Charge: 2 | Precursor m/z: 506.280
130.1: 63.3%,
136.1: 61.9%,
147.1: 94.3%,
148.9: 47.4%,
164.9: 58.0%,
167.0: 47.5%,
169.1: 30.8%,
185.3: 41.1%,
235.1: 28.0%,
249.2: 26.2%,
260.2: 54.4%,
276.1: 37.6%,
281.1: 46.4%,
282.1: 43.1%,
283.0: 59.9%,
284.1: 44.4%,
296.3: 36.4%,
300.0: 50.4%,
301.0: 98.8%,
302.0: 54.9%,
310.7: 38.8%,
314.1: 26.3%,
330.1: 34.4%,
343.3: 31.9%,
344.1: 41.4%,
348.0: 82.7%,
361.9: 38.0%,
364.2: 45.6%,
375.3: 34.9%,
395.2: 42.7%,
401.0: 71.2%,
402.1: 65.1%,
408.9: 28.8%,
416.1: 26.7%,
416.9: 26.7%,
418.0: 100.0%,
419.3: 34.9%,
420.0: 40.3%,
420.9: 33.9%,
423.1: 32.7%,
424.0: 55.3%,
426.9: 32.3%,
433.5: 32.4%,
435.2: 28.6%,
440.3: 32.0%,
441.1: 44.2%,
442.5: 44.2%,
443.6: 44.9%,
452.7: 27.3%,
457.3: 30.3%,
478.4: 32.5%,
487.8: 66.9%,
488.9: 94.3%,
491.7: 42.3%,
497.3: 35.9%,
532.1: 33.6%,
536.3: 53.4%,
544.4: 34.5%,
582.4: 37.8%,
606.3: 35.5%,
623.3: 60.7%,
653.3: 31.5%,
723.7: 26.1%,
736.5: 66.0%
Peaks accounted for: 147.1 is y1+ | 736.5 is y6+ | 136.1 is Imm-Y | 623.3 is y5+ | 260.2 is y2+ | 536.3 is y4+ | 276.1 is b2+ | 497.3 is prec-H2O++
Proposed sequence: M(+15.99)QLSLYIK
Match probability: 99%
Modified residues: oxidation on M1; Elemental formula: C46H78N10O13S; Neutral mass: 1010.545 Da; Order not shown by the fragments: M1-Q2, L5-Y6

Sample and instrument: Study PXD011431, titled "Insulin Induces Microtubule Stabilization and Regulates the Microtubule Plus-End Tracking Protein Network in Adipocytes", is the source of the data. Organisms in this study: Rattus norvegicus and Mus musculus. Immunoprecipitation, SDS-PAGE with Coomassie stain; interactome lanes cut into seven slices or single protein bands excised; in-gel trypsin digestion, C18 desalting; LC-MS/MS on Orbitrap Elite and Orbitrap Fusion Lumos. Fragment masses are of low resolution, good to about 0.5 m/z.